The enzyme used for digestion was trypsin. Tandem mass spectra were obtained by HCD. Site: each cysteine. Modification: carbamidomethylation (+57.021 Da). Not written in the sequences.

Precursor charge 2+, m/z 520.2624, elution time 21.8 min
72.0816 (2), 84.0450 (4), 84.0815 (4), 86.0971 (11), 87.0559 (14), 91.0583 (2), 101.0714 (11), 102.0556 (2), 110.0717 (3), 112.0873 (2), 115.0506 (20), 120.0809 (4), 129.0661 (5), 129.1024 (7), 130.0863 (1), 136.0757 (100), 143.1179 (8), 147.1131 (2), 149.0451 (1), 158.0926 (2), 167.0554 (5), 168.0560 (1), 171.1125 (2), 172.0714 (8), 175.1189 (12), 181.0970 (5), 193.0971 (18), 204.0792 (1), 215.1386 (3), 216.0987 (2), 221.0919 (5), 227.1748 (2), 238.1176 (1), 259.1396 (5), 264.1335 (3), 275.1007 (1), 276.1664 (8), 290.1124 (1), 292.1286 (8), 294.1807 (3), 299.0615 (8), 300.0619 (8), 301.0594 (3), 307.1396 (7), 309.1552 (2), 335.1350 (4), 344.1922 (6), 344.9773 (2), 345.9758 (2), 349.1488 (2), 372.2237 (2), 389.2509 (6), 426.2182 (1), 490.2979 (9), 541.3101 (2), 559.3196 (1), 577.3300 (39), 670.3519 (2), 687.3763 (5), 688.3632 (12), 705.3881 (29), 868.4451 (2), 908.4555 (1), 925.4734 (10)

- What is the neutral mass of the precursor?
  1038.510 Da, i.e. (m/z − 1.00728) × 2.

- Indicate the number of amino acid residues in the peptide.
  9 residues.

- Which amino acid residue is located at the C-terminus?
  Arginine [R].

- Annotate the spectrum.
  Imm-Q-NH3 at 84.0450 | Imm-L/I at 86.0971 | a1 at 87.0559 | Imm-Q at 101.0714 | Imm-R-NH3 at 112.0873 | b1 at 115.0506 | Imm-Y at 136.0757 | y1-NH3 at 158.0926 | b2 at 172.0714 | y1 at 175.1189 | int(GY-CO) at 193.0971 | int(TL) at 215.1386 | int(QS) at 216.0987 | int(GY) at 221.0919 | y2-NH3 at 259.1396 | int(YQ-CO) at 264.1335 | y2 at 276.1664 | int(YQ) at 292.1286 | a3 at 307.1396 | b3 at 335.1350 | y6-H2O(2+) at 344.1922 | int(GYQ) at 349.1488 | y3-NH3 at 372.2237 | y3 at 389.2509 | y7-NH3(2+) at 426.2182 | y4 at 490.2979 | y5-H2O at 559.3196 | y5 at 577.3300 | y6-H2O at 687.3763 | y6-NH3 at 688.3632 | y6 at 705.3881 | y7 at 868.4451 | y8 at 925.4734

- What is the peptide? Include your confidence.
  1) (+43.01)-AGYQSTLTR [very strong, 99%]

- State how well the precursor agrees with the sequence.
  m/z (calc) = 520.2620; error = +0.8 ppm.

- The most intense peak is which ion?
  The ion observed at m/z 136.0757 is Imm-Y. It represents the immonium ion of tyrosine.

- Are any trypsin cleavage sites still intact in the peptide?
  None present.

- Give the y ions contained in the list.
  y1, y2, y3, y4, y5, y6, y7 and y8.